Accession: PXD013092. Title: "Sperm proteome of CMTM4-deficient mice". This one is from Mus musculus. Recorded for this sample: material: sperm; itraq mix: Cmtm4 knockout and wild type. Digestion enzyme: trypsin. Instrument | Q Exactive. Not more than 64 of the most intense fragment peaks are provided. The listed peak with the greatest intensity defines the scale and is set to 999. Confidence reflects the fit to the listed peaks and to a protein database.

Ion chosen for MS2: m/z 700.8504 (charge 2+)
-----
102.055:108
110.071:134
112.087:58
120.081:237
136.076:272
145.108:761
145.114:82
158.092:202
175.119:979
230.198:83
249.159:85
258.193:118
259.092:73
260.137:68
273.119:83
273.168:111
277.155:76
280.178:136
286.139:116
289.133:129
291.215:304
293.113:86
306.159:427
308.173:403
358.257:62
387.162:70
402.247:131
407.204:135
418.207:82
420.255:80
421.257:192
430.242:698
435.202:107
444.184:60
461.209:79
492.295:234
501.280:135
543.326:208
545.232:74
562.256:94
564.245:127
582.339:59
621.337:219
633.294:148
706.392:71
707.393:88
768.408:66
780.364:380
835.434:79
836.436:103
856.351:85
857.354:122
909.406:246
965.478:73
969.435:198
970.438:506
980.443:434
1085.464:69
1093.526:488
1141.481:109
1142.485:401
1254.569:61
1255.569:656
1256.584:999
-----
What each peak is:
* 175.119 = y1 +R
* 461.209 = y4 +GND
* 562.256 = y5 +T
* 633.294 = y6 +A
* 780.364 = y7 +F
* 909.406 = y8 +E
* 980.443 = y9 +A
* 1093.526 = y10 +L
* 308.173 = b1 +[iTRAQ4plex]-Y
* 421.257 = b2 +L
* 492.295 = b3 +A
* 621.337 = b4 +E
* 768.408 = b5 +F
* 158.092 = y1-17
* 273.119 = y2-17
* 387.162 = y3-17
* 444.184 = y4-17
* 545.232 = y5-17
* 280.178 = a1
* 102.055 = E immonium
* 112.087 = R-17 immonium
* 120.081 = F immonium
* 136.076 = Y immonium
* 145.108 = whole tag
First choice: [iTRAQ4plex]-YLAEFATGNDR, probability 99%
Mods: an iTRAQ 4-plex tag on the N-terminus
Intensity explained: 45%
Cleavages seen: 8 of 10
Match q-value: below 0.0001
From protein: 14-3-3 protein epsilon (Ywhae, P62259)